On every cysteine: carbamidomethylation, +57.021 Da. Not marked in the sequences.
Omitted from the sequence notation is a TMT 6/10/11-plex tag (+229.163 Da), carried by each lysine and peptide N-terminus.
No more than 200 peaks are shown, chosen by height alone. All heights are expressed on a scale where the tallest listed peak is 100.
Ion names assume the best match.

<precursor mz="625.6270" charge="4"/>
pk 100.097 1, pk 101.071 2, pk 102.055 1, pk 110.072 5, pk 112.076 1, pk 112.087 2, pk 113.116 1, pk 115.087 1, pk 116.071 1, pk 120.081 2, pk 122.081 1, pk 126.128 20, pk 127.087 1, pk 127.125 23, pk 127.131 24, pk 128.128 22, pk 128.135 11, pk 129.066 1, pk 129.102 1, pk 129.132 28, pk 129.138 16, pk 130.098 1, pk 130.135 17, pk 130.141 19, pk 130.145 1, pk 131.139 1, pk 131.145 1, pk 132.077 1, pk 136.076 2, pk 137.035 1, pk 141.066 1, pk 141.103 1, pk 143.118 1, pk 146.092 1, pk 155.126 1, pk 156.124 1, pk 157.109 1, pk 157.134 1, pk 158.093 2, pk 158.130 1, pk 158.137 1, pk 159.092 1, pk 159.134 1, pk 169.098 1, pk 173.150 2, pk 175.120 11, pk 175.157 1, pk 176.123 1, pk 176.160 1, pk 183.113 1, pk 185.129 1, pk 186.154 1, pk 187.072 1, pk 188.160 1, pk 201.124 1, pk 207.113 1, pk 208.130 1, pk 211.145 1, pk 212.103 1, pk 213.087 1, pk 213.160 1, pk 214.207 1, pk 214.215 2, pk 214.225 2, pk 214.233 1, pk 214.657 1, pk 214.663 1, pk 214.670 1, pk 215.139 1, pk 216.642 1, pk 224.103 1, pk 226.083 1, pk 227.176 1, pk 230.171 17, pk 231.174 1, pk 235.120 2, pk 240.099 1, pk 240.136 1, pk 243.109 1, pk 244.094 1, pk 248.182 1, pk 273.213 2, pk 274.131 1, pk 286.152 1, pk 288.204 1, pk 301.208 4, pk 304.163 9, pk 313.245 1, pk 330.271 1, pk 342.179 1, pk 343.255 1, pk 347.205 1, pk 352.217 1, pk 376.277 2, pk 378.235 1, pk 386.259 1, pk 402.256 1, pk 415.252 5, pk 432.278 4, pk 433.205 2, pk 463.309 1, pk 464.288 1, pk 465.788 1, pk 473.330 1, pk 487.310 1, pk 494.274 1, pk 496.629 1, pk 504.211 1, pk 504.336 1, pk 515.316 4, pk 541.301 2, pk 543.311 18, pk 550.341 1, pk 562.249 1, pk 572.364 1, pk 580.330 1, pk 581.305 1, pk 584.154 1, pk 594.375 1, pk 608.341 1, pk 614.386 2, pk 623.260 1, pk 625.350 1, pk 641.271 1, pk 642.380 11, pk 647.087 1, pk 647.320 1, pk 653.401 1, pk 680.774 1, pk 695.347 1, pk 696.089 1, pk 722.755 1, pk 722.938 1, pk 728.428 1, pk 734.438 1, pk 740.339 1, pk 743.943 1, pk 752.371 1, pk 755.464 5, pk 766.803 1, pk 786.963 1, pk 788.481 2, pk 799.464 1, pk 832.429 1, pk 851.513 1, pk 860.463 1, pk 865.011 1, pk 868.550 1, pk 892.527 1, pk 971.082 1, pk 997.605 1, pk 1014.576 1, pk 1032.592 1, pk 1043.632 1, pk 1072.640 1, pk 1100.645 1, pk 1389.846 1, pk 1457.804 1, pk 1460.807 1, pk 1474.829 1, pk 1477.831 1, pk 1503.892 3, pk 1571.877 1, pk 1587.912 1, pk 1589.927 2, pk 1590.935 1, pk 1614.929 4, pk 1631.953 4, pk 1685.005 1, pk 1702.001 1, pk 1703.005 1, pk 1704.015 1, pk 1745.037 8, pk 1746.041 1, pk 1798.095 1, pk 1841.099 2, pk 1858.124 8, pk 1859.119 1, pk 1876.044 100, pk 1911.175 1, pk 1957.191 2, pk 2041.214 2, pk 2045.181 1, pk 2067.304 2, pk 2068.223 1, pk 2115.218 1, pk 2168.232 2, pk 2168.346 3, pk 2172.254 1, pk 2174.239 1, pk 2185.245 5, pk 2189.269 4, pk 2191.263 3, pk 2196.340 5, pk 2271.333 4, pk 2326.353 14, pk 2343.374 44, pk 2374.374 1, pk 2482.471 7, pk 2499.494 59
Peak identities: 175.120 [y1 +R], 304.163 [y2 +E], 433.205 [y3 +E], 562.249 [y4 +E], 1032.592 [y6 +LK], 1389.846 [y7 +K], 1503.892 [y8 +N], 1631.953 [y9 +Q], 1745.037 [y10 +L], 1858.124 [y11 +L], 1957.191 [y12 +V], 301.208 [b1 +A], 415.252 [b2 +N], 543.311 [b3 +Q], 642.380 [b4 +V], 755.464 [b5 +L], 868.550 [b6 +L], 2067.304 [b12], 2196.340 [b13 +E], 157.109 [y1-18], 158.093 [y1-17], 286.152 [y2-18], 1014.576 [y6-18], 743.943 [y8-17^2], 1614.929 [y9-17], 1841.099 [y11-17], 2068.223 [y13-17], 273.213 [a1], 515.316 [a3], 614.386 [a4], 2168.346 [a13], 2499.494 [precursor], 342.179 [internal NQV], 101.071 [imm Q], 102.055 [imm E], 112.087 [imm R-17], 230.171 [intact tag], 126.128 [reporter], 127.125 [reporter], 127.131 [reporter], 128.128 [reporter], 128.135 [reporter], 129.132 [reporter], 129.138 [reporter], 130.135 [reporter], 130.141 [reporter], 130.145 [reporter], 131.139 [reporter], 131.145 [reporter], 176.123 [y1 isotope], 231.174 [intact tag isotope], 1746.041 [y10 isotope], 1859.119 [y11 isotope]
Peptide: ANQVLLQNKLKEEER
Confidence: 0.99
Could also be: none
Modified residues: only the fixed ones
Chemical formula: C101[13C]12H194N27[15N]3O32
Mass error: -0.0 ppm
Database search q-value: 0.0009
Precursor neutral mass: 2498.479 Da
Stretches of unproven order: L10-K11

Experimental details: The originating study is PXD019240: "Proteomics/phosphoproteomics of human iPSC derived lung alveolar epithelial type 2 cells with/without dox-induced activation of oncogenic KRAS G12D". The sample originates from Homo sapiens. Conditions of this sample: strain: iPSC line with NKX2-1 GFP and SFTPC tdTomato reporters; material: iPSC-derived alveolar epithelial type 2 cells; genotype: doxycycline-inducible KRAS G12D in AAVS1; extract: whole proteome; tmt mix: doxycycline vs vehicle. Protease used: trypsin. For these measurements the instrument was Q Exactive HF-X. Multiply charged fragments may be listed at their singly charged m/z, since the data were charge-deconvoluted.